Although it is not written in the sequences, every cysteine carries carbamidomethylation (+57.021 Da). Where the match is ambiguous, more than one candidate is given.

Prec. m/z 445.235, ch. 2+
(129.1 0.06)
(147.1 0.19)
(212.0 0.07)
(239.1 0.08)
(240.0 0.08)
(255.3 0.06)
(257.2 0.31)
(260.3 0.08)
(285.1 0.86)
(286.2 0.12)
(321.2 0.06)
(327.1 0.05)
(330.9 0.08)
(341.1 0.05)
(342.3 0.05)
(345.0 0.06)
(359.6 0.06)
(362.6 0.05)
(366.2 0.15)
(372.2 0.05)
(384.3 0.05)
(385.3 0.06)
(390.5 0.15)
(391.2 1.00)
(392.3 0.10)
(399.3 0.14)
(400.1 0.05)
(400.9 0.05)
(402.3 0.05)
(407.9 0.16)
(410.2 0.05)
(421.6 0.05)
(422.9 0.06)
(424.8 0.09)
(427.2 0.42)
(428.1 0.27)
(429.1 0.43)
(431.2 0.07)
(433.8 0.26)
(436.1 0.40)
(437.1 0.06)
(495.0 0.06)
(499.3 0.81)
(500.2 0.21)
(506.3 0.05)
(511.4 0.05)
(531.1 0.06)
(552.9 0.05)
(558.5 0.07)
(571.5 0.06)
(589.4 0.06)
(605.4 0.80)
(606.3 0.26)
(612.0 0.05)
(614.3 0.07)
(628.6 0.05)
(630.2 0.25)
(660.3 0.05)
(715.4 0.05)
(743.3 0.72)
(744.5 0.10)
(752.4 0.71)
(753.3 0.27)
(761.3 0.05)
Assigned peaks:
* 129.1 = y_1-H2O
* 147.1 = y_1
* 257.2 = a_2
* 260.3 = y_2
* 285.1 = b_2
* 366.2 = b_3-H2O
* 384.3 = b_3
* 391.2 = y_3
* 392.3 = y_3 M+1
* 436.1 = precursor-H2O(2+)
* 499.3 = b_4
* 500.2 = b_4 M+1
* 506.3 = y_4
* 605.4 = y_5
* 606.3 = y_5 M+1
* 630.2 = b_5
* 743.3 = b_6
* 744.5 = b_6 M+1
* 752.4 = y_6
* 753.3 = y_6 M+1
Best candidate: HFVDMLK
Confidence: 0.99
Modifications: none | Molecular formula: C41H64N10O10S | Bond coverage: 6 of 6 | From protein: Glucose-regulated protein 78, putative (Tb11.02.5450, Q384Q5) | Position in protein: 267-273 | Taxon: Trypanosoma brucei | Neutral mass: 888.455 Da | Residues whose order the peaks leave open: none

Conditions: Origin (species): Trypanosoma brucei. Sample details: material: cell lysate; treatment: affinity pull-down with TbUMSBP2 bait; extract: high-salt eluate, SDS-PAGE gel band, tryptic digest. Cleavage enzyme: trypsin. Acquisition details: instrument LTQ Orbitrap, fragmentation CID. MS2 resolution: low (0.5 m/z tolerance).